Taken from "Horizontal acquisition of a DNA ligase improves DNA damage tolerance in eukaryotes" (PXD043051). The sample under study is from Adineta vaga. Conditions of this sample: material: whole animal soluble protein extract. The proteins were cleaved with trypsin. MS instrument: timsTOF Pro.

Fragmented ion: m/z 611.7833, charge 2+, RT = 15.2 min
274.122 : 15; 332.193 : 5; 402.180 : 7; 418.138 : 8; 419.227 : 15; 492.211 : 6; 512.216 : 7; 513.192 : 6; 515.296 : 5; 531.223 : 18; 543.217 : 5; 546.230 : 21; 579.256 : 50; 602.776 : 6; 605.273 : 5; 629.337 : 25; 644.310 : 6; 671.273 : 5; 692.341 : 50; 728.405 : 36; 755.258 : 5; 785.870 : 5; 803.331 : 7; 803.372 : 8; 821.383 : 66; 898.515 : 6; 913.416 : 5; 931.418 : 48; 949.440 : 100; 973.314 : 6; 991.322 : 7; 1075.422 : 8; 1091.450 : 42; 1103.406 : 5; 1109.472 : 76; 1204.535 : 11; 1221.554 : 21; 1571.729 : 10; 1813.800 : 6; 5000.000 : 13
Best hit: LC[Carbamidomethyl]QELC[Carbamidomethyl]SANK
P(correct): 0.99
Alternative assignments: none found
PTMs: carbamidomethylation on C2 and carbamidomethylation on C6
Theoretical neutral mass: 1221.5482 Da
Precursor error: +3.1 ppm
Backbone bonds with an ion: 7 of 9
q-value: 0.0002
Order taken from the database: A8-K10
Interpreted peaks:
949.440,y8+
1109.472,y9+
821.383,y7+
692.341,y6+
579.256,y5+
546.230,y9-H2O++
531.223,b4+
419.227,y4+
274.122,b2+
803.372,y7-H2O+
418.138,int(C[Carbamidomethyl]QE)
402.180,b3+
602.776,p-H2O++
644.310,b5+
332.193,y3+